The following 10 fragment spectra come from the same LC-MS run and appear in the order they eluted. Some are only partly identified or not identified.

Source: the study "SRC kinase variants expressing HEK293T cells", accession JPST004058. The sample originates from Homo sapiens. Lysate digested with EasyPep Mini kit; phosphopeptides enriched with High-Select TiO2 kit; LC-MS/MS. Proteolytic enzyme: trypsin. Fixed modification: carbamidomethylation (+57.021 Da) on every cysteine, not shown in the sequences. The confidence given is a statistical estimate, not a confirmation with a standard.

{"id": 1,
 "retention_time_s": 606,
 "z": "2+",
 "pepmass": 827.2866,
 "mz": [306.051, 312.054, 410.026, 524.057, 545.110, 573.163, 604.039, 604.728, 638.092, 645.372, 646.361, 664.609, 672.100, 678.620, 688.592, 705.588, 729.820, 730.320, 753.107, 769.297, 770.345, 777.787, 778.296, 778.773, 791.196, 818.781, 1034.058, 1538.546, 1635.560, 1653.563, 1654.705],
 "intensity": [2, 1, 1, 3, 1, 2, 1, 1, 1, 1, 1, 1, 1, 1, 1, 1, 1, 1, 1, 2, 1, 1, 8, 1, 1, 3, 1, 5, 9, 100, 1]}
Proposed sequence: no confident match
Observed mass: 1652.559 Da

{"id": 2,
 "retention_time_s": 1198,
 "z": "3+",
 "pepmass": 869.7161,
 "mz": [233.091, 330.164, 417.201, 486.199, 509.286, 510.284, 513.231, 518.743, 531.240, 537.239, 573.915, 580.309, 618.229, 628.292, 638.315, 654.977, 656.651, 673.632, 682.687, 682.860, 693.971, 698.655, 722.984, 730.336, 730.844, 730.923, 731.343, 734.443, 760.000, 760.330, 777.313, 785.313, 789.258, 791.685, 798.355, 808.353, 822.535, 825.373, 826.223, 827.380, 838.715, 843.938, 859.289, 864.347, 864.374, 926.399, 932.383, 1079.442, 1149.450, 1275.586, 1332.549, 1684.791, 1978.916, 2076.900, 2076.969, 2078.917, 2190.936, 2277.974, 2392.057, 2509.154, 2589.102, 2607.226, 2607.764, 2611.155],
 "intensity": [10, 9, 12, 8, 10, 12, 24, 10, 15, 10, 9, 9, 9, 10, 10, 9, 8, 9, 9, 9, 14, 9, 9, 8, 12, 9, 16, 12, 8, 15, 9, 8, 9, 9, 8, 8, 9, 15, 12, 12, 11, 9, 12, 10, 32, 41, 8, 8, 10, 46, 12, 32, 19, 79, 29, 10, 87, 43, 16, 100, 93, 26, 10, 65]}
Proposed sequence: DTLSNPQS[+79.9663]PQPSPY[+79.9663]NSPKPQHK - 0.80
Observed mass: 2606.126 Da
Peak identities: y18+ at 2190.936, y17+ at 2076.900, y10+ at 1275.586, y19+ at 2277.974, y15++ at 926.399, y14+ at 1684.791, b5-H2O+ at 513.231, y17-H3PO4+ at 1978.916, y12++ iso2 at 731.343, y19+++ iso1 at 760.330, b5+ at 531.240, b8-H3PO4+ at 825.373, y6+ at 734.443, b4+ at 417.201, y12++ iso1 at 730.844, b12+ at 1332.549, y4+ at 509.286, b6+ at 628.292, b3+ at 330.164, internal-PQS[+79.9663]PQ at 618.229, y19+++ at 760.000, y12++ at 730.336

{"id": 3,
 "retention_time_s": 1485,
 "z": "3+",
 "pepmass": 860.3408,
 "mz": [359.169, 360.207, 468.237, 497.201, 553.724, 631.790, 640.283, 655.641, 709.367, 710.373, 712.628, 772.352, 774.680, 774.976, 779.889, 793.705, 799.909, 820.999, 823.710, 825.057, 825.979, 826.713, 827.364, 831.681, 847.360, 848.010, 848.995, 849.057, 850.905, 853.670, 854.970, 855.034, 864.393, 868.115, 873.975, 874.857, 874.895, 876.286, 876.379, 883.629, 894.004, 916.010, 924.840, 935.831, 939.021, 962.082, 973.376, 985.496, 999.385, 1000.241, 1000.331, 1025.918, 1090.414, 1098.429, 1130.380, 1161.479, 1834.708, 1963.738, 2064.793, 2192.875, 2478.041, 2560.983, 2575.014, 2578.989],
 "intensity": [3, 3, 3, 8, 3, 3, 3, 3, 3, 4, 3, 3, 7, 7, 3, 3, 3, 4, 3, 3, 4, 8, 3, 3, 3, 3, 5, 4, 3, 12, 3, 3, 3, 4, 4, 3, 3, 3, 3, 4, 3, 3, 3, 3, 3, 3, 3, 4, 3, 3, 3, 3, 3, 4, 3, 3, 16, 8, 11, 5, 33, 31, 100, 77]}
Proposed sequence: EEGAGATEPEY[+79.9663]Y[+79.9663]HYIPPAHCK - 0.75; alternatively EEGAGATEPEYY[+79.9663]HY[+79.9663]IPPAHCK - 0.10; alternatively EEGAGATEPEY[+79.9663]YHY[+79.9663]IPPAHCK - 0.05
Localization is not certain.
Observed mass: 2578.001 Da
Peak identities, taking the likeliest candidate: precursor+ at 2578.989, y13+ at 1834.708, b17+ at 2064.793, y14+ at 1963.738, b6-H2O+ at 497.201, y17+ at 2192.875, y8+ at 985.496, y14-H2O++ at 973.376, b15++ at 935.831

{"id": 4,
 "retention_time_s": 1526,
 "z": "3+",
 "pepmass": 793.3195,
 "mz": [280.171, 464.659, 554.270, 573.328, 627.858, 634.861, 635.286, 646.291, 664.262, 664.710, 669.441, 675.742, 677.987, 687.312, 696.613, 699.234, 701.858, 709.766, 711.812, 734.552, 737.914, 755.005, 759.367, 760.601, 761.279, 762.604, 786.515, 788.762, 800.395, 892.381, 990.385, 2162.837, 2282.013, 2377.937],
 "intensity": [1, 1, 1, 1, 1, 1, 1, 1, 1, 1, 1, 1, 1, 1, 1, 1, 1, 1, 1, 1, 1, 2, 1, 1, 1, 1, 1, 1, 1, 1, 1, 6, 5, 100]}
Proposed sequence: SQESGY[+79.9663]YDRMDYEDDRLR - 0.15; alternatively SQESGYY[+79.9663]DRMDYEDDRLR - 0.15; alternatively SQESGYYDRMDY[+79.9663]EDDRLR - 0.15; alternatively S[+79.9663]QESGYYDRMDYEDDRLR - 0.05
Localization is not certain.
Observed mass: 2376.937 Da
Peak identities, taking the likeliest candidate: precursor+ at 2377.937, y16+ at 2162.837, y4++ at 280.171

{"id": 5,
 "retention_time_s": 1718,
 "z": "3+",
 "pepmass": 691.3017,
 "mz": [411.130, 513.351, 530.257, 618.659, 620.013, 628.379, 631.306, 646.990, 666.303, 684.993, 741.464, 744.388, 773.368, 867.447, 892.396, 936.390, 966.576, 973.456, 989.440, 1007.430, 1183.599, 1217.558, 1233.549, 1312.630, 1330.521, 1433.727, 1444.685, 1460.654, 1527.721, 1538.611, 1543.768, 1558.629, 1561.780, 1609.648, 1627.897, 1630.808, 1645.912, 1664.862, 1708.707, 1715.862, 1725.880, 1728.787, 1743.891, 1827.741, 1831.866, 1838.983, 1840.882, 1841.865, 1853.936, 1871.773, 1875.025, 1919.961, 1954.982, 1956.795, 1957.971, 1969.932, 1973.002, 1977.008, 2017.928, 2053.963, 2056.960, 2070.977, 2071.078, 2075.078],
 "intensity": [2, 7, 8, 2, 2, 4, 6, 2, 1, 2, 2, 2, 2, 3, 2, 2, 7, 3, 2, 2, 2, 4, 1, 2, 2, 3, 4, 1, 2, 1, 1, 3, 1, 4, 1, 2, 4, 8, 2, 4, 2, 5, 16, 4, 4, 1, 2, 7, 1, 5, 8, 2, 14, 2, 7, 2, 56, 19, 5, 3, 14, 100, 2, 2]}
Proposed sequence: SLYVAEY[+79.9663]HSEPVEDEKP - 0.75; alternatively SLYVAEYHS[+79.9663]EPVEDEKP - 0.10
Localization is not certain.
Observed mass: 2070.883 Da
Peak identities, taking the likeliest candidate: y15+ at 1871.773, y13+ at 1609.648, y14+ at 1708.707, y15++ at 936.390, b16+ at 1956.795, y12+ at 1538.611

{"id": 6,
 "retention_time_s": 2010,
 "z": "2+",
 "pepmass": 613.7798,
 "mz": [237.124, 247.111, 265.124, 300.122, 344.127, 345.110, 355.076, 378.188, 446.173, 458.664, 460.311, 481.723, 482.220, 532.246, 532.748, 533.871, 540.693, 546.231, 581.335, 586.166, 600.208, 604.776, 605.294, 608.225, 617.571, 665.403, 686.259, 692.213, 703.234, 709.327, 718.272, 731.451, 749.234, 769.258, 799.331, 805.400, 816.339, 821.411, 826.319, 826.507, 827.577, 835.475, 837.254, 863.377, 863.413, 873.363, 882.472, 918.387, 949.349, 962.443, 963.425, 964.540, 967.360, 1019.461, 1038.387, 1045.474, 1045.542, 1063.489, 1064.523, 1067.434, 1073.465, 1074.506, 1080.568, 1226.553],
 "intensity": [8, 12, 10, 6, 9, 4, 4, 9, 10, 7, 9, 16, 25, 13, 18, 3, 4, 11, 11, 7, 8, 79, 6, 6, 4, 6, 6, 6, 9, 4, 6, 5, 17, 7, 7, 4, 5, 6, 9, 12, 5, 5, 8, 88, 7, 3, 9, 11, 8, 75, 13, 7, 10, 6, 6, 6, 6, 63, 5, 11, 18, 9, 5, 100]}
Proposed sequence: YTVY[+79.9663]CSLIK - 0.99
Bond coverage: 5 of 8
Observed mass: 1225.545 Da
Peak identities: precursor+ at 1226.553, y6+ at 863.377, precursor-H2O++ at 604.776, y7+ at 962.443, y8+ at 1063.489, b5-H2O+ at 749.234, y7++ at 481.723, y8++ at 532.246, b2-H2O+ at 247.111, b7+ at 967.360, y4+ at 460.311, a2+ at 237.124, b7-H2O+ at 949.349, y8-H2O+ at 1045.474

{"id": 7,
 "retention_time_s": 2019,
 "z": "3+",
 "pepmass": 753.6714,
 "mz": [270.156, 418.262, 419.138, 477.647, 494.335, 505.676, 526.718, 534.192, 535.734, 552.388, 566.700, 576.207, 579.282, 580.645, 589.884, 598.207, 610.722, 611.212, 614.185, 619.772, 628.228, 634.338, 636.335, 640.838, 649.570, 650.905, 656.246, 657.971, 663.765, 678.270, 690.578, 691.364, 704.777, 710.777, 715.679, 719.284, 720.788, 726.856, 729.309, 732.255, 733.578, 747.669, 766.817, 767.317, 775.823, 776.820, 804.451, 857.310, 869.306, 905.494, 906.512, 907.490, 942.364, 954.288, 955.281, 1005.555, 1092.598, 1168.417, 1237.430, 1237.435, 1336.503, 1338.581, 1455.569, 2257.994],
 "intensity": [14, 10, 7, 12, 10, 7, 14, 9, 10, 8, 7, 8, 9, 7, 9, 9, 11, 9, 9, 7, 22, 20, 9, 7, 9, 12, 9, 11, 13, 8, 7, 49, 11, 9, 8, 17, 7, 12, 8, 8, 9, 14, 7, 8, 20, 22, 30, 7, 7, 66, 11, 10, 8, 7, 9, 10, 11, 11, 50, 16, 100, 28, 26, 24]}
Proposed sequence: SSSHDS[+79.9663]GTDITSVTLGDTTAVK - 0.25; alternatively S[+79.9663]SSHDSGTDITSVTLGDTTAVK - 0.20; alternatively SSS[+79.9663]HDSGTDITSVTLGDTTAVK - 0.20; alternatively SS[+79.9663]SHDSGTDITSVTLGDTTAVK - 0.20
Localization is not certain.
Observed mass: 2257.992 Da
Peak identities, taking the likeliest candidate: b13-H2O+ at 1336.503, y9+ at 905.494, y7+ at 691.364, y8+ at 804.451, b14+ at 1455.569, b12++ at 628.228, y6+ at 634.338, b15-H2O++ at 775.823, b14-H2O++ at 719.284, b12-H2O+ at 1237.435, precursor-H2O+++ at 747.669, b9++ at 477.647, b11+ at 1168.417, y4+ at 418.262, b10++ at 534.192, b9+ at 954.288

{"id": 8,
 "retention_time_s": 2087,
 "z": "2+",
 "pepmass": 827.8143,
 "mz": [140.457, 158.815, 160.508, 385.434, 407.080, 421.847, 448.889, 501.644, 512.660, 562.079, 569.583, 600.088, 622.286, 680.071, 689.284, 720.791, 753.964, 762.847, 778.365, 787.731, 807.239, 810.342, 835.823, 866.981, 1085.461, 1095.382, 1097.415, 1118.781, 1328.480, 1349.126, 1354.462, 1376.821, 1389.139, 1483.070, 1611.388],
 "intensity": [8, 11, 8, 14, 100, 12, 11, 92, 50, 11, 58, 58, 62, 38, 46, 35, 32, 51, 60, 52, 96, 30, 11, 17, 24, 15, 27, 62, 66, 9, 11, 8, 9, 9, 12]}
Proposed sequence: YYY[+79.9663]SDNFFDGQR - 0.85
Bond coverage: 3 of 11
Observed mass: 1653.614 Da
Peak identities: y10+ at 1328.480, y5+ at 622.286, y9+ at 1085.461

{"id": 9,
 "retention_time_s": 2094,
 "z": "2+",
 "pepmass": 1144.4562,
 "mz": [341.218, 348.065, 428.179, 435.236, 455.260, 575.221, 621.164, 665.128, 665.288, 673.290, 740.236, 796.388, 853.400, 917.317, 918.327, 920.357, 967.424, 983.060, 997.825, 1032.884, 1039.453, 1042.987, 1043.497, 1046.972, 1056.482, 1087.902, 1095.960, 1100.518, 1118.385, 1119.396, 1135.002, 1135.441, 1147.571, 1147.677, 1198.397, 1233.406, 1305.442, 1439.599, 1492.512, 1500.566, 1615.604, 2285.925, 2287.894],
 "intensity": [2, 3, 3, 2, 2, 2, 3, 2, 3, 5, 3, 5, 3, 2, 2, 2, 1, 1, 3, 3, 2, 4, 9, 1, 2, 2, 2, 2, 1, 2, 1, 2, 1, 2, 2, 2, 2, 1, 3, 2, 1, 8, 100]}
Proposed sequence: LNINPEDGMADY[+79.9663]SDPSY[+79.9663]VK - 0.55; alternatively LNINPEDGMADY[+79.9663]SDPS[+79.9663]YVK - 0.30; alternatively LNINPEDGMADYS[+79.9663]DPSY[+79.9663]VK - 0.10
Localization is not certain.
Observed mass: 2286.898 Da
Peak identities, taking the likeliest candidate: precursor+ at 2287.894, y5+ at 673.290, b7+ at 796.388, y12+ at 1492.512, b8+ at 853.400, y18++ at 1087.902, b3+ at 341.218, b4+ at 455.260, y9+ at 1233.406, precursor-H2O++ at 1135.441, y8+ iso1 at 1119.396, y15++ at 917.317, b13+ at 1500.566, y8+ at 1118.385, b9-NH3+ at 967.424, b14+ at 1615.604

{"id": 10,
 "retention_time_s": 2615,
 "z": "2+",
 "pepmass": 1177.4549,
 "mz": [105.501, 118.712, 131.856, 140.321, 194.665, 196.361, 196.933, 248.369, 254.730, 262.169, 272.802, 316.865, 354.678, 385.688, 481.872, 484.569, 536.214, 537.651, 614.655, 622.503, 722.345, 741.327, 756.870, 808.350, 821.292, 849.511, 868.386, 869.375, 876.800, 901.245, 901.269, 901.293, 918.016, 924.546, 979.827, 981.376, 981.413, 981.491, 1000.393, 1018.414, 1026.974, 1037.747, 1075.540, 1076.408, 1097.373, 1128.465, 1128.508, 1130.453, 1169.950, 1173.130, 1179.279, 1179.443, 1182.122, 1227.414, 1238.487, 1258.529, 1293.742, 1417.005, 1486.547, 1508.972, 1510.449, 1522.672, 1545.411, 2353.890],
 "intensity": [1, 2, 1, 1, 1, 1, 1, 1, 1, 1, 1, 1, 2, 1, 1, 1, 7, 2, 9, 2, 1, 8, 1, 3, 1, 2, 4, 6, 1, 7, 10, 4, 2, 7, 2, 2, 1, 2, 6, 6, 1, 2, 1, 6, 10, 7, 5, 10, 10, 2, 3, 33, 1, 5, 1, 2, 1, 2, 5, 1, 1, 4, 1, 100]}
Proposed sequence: GFFICDQPYEPVS[+79.9663]PY[+79.9663]SCK - 0.40; alternatively GFFICDQPYEPVSPY[+79.9663]S[+79.9663]CK - 0.30; alternatively GFFICDQPYEPVS[+79.9663]PYS[+79.9663]CK - 0.20
Localization is not certain.
Observed mass: 2352.895 Da
Peak identities, taking the likeliest candidate: precursor+ at 2353.890, y8+ at 1097.373, y6+ at 901.245, b9+ at 1128.465, y11+ at 1486.547, b13-H3PO4+ at 1522.672